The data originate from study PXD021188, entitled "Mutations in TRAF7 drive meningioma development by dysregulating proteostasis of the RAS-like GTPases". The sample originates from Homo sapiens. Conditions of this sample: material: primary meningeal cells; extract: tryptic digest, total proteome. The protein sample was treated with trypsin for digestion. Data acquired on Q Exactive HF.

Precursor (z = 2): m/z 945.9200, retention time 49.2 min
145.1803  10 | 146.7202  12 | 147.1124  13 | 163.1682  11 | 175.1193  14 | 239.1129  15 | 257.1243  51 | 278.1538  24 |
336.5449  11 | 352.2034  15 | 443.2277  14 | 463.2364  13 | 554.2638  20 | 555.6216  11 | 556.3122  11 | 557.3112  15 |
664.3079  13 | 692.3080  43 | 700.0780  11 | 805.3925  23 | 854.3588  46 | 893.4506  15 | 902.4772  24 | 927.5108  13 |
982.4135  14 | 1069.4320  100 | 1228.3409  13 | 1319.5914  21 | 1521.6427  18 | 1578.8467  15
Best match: QQISDHISQSC[+57.0215]GSGQMK (confidence 99%)
Theoretical neutral mass: 1889.8360 Da; Precursor mass error: -5.6 ppm; Share of listed intensity explained: 66%; Cleavages seen: 9 of 16; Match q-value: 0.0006; Protein match: Interleukin-6 receptor subunit beta (IL6ST, P40189); Precursor neutral mass: 1889.825 Da
What each peak is:
mz,ion
147.11,y1
239.11,b2-18
257.12,b2
278.15,y2
352.20,b3-18
463.24,y4
554.26,b5-18
692.31,b6-17
805.39,b7-17
854.36,y8
982.41,y9
1069.43,y10
1319.59,y12
1521.64,y14